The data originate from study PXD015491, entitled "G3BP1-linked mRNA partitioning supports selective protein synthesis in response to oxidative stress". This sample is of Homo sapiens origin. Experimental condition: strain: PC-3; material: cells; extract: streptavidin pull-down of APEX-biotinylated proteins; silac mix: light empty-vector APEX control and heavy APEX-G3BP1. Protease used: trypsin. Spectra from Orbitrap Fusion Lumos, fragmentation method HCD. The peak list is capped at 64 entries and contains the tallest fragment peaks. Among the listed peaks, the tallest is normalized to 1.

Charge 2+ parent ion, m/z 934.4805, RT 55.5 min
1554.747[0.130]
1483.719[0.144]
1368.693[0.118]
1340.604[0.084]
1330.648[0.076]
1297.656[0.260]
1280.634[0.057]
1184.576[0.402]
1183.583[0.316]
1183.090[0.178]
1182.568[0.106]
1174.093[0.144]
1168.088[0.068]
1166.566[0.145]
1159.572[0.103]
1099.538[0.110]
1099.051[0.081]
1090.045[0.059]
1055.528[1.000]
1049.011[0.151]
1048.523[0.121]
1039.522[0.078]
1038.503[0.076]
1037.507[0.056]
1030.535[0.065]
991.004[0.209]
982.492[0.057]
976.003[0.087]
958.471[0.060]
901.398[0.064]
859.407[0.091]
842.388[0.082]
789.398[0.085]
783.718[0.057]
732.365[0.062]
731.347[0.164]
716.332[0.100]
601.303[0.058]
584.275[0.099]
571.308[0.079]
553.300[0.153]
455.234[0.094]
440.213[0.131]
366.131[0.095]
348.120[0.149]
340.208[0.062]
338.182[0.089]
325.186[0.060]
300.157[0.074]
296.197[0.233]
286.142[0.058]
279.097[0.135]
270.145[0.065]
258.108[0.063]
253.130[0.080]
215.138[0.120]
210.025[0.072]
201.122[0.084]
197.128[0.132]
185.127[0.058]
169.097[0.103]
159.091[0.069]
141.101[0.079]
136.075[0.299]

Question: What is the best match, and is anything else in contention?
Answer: LTVADALEPVQFEDGQK(+8.01), probability 99%

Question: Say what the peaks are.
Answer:
- 340.208: y3
- 455.234: y4
- 584.275: y5
- 731.347: y6
- 859.407: y7
- 958.471: y8
- 1055.528: y9
- 1184.576: y10
- 1297.656: y11
- 1368.693: y12
- 1483.719: y13
- 1554.747: y14
- 215.138: b2
- 571.308: b6
- 842.388: y7-NH3
- 1037.507: y9-H2O
- 1038.503: y9-NH3
- 1166.566: y10-H2O
- 1280.634: y11-NH3
- 197.128: b2-H2O
- 296.197: b3-H2O
- 553.300: b6-H2O
- 185.127: internal AL
- 201.122: internal TV
- 258.108: internal ADA
- 286.142: internal VAD
- 300.157: internal DAL
- 325.186: internal PVQ
- 601.303: internal PVQFE

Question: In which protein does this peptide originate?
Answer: cAMP-dependent protein kinase type I-alpha regulatory subunit (PRKAR1A, P10644), residues 265 to 281.

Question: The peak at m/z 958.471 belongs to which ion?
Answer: m/z 958.471 is due to y8, that is, the last 8 residues (VQFEDGQK), charge 1+.

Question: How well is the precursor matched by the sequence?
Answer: Calculated m/z: 934.4800; error: +0.5 ppm.